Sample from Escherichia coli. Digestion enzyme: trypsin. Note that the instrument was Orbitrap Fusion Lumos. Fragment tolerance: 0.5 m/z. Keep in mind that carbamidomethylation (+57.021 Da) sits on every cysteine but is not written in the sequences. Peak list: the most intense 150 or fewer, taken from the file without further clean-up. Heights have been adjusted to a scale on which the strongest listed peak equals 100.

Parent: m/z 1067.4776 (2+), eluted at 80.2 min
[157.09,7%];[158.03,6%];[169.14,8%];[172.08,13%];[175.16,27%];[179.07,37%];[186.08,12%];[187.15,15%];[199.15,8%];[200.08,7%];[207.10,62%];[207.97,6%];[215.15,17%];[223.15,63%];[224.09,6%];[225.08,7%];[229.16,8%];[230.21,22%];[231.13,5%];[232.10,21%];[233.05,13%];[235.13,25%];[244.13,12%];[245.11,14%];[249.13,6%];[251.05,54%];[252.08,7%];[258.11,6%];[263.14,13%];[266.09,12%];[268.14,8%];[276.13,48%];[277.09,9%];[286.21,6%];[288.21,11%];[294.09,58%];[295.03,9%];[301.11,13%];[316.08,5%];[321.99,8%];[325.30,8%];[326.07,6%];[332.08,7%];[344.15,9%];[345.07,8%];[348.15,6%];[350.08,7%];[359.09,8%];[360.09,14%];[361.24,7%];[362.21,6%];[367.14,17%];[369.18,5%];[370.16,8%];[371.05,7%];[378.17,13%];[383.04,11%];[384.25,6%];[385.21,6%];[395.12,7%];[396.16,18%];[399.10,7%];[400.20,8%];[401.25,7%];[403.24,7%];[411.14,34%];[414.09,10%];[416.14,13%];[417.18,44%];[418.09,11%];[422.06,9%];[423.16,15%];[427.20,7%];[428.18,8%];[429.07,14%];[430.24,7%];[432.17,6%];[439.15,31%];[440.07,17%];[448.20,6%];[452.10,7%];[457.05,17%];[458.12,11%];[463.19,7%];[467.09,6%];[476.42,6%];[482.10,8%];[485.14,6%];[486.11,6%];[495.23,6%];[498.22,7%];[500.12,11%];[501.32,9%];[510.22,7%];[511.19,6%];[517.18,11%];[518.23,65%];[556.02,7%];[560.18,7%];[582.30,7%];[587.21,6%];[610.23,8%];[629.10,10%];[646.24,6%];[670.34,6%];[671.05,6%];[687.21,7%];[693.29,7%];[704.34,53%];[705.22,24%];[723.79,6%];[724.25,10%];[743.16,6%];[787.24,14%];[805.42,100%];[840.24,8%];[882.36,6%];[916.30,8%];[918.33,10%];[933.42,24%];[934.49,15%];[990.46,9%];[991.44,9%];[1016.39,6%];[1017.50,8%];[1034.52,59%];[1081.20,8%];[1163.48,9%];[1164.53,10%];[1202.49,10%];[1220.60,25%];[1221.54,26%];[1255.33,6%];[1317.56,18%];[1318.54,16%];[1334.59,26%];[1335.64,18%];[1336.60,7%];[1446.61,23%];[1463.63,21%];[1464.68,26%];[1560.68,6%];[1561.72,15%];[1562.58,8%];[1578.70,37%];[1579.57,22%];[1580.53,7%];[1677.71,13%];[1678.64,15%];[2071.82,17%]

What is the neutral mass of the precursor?
Multiplying (m/z − 1.00728) by 2 gives a neutral mass of 2132.941 Da.

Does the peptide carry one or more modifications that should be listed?
Yes, as follows: carbamylation on the N-terminus.

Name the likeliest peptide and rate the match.
[Carbamyl]-YSYVDENGETKTWTGQGR
Reliability: 0.85
Next best: something unlisted 0.15

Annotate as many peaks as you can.
y1-H2O: 157.09
y1: 175.16
a1: 179.07
b1: 207.10
y2-NH3: 215.15
y2: 232.10
a2: 266.09
b2-H2O: 276.13
b2: 294.09
y3: 360.09
y4-H2O: 399.10
y4-NH3: 400.20
y4: 417.18
y4 iso1: 418.09
a3: 429.07
b3-H2O: 439.15
b3: 457.05
y5: 518.23
y10(2+): 582.30
y6-NH3: 687.21
y6: 704.34
y6 iso1: 705.22
y7: 805.42
y8: 933.42
y8 iso1: 934.49
y9-NH3: 1017.50
y9: 1034.52
y10: 1163.48
y11: 1220.60
y12-NH3: 1317.56
y12-NH3 iso1: 1318.54
y12: 1334.59
y12 iso1: 1335.64
y13-NH3: 1446.61
y13: 1463.63
y14-H2O: 1560.68
y14-NH3: 1561.72
y14-NH3 iso1: 1562.58
y14: 1578.70
y14 iso1: 1579.57
y15: 1677.71
y15 iso1: 1678.64

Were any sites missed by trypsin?
The missed-cleavage count is 1, with no cut after K11.

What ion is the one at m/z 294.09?
The peak at m/z 294.09 is b2: the first 2 residues (YS), charge 1+.